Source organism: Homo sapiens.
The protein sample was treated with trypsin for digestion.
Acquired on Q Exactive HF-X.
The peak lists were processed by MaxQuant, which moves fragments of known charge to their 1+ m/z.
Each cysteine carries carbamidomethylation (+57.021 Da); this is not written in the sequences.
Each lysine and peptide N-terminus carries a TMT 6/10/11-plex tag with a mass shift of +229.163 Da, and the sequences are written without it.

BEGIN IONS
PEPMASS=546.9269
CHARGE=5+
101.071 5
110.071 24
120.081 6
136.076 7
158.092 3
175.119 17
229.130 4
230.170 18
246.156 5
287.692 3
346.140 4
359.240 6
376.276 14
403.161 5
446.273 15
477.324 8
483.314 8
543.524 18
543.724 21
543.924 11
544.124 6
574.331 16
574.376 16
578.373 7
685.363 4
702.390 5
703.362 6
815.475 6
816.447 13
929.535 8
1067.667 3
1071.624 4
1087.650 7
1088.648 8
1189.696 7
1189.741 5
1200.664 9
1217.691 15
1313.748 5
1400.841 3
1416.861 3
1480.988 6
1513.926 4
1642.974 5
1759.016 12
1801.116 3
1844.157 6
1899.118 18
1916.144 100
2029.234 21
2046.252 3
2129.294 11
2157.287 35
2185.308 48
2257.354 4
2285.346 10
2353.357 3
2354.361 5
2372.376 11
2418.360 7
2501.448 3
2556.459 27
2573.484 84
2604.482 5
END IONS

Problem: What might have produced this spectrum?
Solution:
1) KTERDELLKDLQQSIAR (secure, 99%)

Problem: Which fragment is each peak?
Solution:
| m/z | ion |
|---|---|
| 101.07 | Imm-Q |
| 158.09 | y1-17 |
| 175.12 | y1 |
| 229.13 | y2-17 |
| 230.17 | whole tag |
| 246.16 | y2 |
| 359.24 | y3 |
| 446.27 | y4 |
| 543.52 | p-17^5 |
| 543.72 | p-17^5+i |
| 543.92 | p-17^5+2i |
| 544.12 | p-17^5+3i |
| 574.33 | y5 |
| 685.36 | y6-17 |
| 702.39 | y6 |
| 815.48 | y7 |
| 1071.62 | b5-17 |
| 1088.65 | b5 |
| 1189.70 | a6 |
| 1200.66 | b6-17 |
| 1217.69 | b6 |
| 1313.75 | b7-17 |
| 1400.84 | y10 |
| 1513.93 | y11 |
| 1642.97 | y12 |
| 1801.12 | b9 |
| 1899.12 | b10-17 |
| 1916.14 | b10 |
| 2029.23 | b11 |
| 2129.29 | a12 |
| 2157.29 | b12 |
| 2257.35 | a13 |
| 2285.35 | b13 |
| 2354.36 | b14-18 |
| 2372.38 | b14 |

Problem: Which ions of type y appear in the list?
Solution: y1, y2, y3, y4, y5, y6, y7, y10, y11 and y12.

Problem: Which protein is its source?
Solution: Programmed cell death 6-interacting protein (PDCD6IP, Q8WUM4), residues 699 to 715.

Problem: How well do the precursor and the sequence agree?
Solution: Using the theoretical m/z of 546.9274, one obtains an error of -1.0 ppm.

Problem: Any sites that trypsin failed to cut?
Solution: 3: after K1, R4 and K9.